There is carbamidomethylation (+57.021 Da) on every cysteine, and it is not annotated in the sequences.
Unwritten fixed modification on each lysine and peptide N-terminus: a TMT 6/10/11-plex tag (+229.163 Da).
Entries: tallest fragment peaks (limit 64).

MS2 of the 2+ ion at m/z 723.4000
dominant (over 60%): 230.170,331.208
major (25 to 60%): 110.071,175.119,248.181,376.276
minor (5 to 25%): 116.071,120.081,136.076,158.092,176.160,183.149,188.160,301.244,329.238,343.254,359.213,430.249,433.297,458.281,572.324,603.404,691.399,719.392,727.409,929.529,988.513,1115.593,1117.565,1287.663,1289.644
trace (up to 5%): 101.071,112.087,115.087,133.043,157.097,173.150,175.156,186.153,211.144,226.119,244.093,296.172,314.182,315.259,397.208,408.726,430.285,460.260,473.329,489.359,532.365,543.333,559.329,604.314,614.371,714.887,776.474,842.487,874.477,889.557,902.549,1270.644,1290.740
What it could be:
1) VENFPIADGVR [99%]
Modified residues: only the fixed ones | Precursor error: -1.6 ppm | Share of listed intensity explained: 61% | Bonds covered: 7 of 10 | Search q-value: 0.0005 | Taxon: Oreochromis niloticus | Measured neutral mass: 1444.785 Da | Peptide ends: one end was not made by the enzyme
Peak annotations:
230.170 → whole tag
331.208 → y3
175.119 → y1
719.392 → b4
120.081 → F immonium
572.324 → b3
301.244 → a1
329.238 → b1
458.281 → b2
1115.593 → b8
158.092 → y1-NH3
691.399 → a4
1117.565 → y10
727.409 → y7
988.513 → y9
183.149 → internal PI-CO
929.529 → b6
397.208 → internal PIAD
314.182 → y3-NH3
430.285 → a2
112.087 → R-NH3 immonium
714.887 → precursor-NH3++
211.144 → internal PI
157.097 → internal GV
874.477 → y8
244.093 → internal EN

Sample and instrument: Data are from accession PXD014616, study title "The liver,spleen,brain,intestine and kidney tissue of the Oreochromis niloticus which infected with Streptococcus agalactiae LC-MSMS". The sample originates from Oreochromis niloticus niloticus. Recorded for this sample: fraction: 10. Digestion of the proteins employed trypsin. Fragmentation: HCD; instrument: Q Exactive.